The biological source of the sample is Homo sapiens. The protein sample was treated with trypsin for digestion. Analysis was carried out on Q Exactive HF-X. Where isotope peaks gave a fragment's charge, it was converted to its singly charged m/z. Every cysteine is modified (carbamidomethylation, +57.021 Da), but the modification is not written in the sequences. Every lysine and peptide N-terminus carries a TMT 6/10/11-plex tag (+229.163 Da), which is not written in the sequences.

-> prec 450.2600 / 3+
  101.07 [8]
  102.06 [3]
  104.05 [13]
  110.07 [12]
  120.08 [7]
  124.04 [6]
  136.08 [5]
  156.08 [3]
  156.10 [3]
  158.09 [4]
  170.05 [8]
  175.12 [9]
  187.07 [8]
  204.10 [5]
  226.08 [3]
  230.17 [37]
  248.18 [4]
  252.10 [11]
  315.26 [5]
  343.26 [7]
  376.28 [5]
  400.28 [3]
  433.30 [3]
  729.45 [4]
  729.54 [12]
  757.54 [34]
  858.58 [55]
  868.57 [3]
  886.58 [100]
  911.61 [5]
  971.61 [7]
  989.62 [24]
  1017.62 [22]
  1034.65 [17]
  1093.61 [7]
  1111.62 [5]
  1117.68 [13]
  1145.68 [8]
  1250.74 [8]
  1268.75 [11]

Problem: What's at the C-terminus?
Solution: It is alanine (A).

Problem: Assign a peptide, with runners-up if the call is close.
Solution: IGKEMQNA - firm, 99%

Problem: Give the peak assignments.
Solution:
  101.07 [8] [imm Q]
  102.06 [3] [imm E]
  104.05 [13] [imm M]
  110.07 [12] [unassigned]
  120.08 [7] [unassigned]
  124.04 [6] [unassigned]
  136.08 [5] [unassigned]
  156.08 [3] [unassigned]
  156.10 [3] [unassigned]
  158.09 [4] [unassigned]
  170.05 [8] [unassigned]
  175.12 [9] [unassigned]
  187.07 [8] [y2-NH3+]
  204.10 [5] [y2+]
  226.08 [3] [unassigned]
  230.17 [37] [intact tag]
  248.18 [4] [unassigned]
  252.10 [11] [unassigned]
  315.26 [5] [a1+]
  343.26 [7] [b1+]
  376.28 [5] [unassigned]
  400.28 [3] [b2+]
  433.30 [3] [unassigned]
  729.45 [4] [unassigned]
  729.54 [12] [a3+]
  757.54 [34] [b3+]
  858.58 [55] [a4+]
  868.57 [3] [b4-H2O+]
  886.58 [100] [b4+]
  911.61 [5] [unassigned]
  971.61 [7] [unassigned]
  989.62 [24] [a5+]
  1017.62 [22] [b5+]
  1034.65 [17] [unassigned]
  1093.61 [7] [unassigned]
  1111.62 [5] [unassigned]
  1117.68 [13] [a6+]
  1145.68 [8] [b6+]
  1250.74 [8] [unassigned]
  1268.75 [11] [unassigned]

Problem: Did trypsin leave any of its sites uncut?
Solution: 1 missed: after K3.

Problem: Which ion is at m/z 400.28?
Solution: mz=400.28; ion=b2+; description=the first 2 residues (IG), charge 1+

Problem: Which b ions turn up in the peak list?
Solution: b1, b2, b3, b4, b5 and b6.